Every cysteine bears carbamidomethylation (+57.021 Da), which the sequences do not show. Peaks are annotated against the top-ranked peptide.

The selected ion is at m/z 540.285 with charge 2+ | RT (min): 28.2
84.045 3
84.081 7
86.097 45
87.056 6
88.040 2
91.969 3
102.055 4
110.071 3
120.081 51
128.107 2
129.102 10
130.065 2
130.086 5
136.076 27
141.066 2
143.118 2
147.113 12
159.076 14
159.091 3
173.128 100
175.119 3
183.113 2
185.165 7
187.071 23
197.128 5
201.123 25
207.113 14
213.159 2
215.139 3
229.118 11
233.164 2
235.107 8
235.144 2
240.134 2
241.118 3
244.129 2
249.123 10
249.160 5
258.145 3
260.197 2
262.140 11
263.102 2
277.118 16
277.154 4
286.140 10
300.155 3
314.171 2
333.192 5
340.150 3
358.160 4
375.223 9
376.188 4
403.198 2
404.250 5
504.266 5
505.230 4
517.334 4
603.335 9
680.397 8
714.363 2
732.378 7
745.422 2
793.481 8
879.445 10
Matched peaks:
147.113 y1 +K
262.140 y2 +D
375.223 y3 +I
504.266 y4 +E
603.335 y5 +V
732.378 y6 +E
879.445 y7 +F
201.123 b2 +SL
129.102 y1-H2O
130.086 y1-NH3
244.129 y2-H2O
714.363 y6-H2O
183.113 b2-H2O
173.128 a2
229.118 EV internal
249.123 FE-CO internal
277.118 FE internal
340.150 EVE-H2O internal
358.160 EVE internal
376.188 FEV internal
505.230 FEVE internal
84.045 imm(E-H2O)
84.081 imm(K-NH3)
86.097 imm(L/I)
88.040 imm(D)
102.055 imm(E)
120.081 imm(F)
Assignment: SLFEVEIDK
Certainty: 0.99
Could also be: none
Modified residues: none; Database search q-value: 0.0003; Neutral mass: 1078.555 Da; Order not fixed by the main ion series: S1-L2
Likely co-fragmented peptide: DAVIYIGSIK [z=2] - b2 187.071, y2 260.197, b3 286.140, y4 404.250, y5 517.334, y6 680.397, y7 793.481

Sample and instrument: Peptides were produced with trypsin as the protease. Acquisition: HCD on Q Exactive.